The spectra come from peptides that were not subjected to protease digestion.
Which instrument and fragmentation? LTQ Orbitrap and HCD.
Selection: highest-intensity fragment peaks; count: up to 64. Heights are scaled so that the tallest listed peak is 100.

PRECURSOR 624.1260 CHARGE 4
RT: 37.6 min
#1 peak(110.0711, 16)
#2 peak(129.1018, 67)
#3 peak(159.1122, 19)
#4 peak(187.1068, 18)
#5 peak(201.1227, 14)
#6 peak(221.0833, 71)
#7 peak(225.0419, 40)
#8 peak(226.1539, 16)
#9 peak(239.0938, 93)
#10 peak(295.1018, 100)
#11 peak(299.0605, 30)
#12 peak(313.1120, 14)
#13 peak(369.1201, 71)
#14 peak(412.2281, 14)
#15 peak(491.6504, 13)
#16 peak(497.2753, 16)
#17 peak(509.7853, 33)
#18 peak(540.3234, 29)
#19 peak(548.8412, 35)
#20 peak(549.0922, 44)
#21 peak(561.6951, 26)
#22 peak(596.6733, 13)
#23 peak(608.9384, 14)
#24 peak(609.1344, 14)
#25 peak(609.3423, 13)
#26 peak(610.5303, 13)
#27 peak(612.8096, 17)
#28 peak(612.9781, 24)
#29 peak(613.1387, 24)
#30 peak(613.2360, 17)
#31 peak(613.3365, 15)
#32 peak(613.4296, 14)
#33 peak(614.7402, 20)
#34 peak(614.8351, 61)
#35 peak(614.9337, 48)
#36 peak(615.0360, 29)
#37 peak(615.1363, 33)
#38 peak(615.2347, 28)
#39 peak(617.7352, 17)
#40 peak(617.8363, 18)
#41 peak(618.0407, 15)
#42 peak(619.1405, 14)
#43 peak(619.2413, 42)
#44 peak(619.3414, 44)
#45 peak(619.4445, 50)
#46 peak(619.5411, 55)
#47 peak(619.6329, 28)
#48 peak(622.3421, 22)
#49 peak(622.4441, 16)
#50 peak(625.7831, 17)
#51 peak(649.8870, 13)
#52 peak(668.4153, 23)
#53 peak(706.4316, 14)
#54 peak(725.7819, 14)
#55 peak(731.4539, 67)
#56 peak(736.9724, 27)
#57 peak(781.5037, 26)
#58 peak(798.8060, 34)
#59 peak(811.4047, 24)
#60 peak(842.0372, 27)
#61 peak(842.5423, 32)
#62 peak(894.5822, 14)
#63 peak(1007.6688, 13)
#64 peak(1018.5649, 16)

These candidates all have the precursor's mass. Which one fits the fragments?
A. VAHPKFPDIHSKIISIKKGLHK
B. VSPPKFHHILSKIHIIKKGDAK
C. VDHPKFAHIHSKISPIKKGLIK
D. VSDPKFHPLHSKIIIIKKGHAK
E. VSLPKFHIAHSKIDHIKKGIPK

D
Matches among the b and y ions: 1 for A, 3 for B, 2 for C, 14 for D and 3 for E.

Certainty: firm, 99%
Marked peaks:
129.1018  y_1-H2O
731.4539  y_19³⁺
549.0922  y_19⁴⁺ isotope
548.8412  y_19⁴⁺
798.8060  y_21³⁺
842.5423  y_15²⁺ isotope
540.3234  y_5
736.9724  y_13²⁺
842.0372  y_15²⁺
781.5037  y_7
561.6951  y_15³⁺
811.4047  b_7
668.4153  y_6
159.1122  a_2
187.1068  b_2
110.0711  imm(H)
894.5822  y_8
201.1227  y_2-NH3
412.2281  y_4
491.6504  y_13³⁺
1007.6688  y_9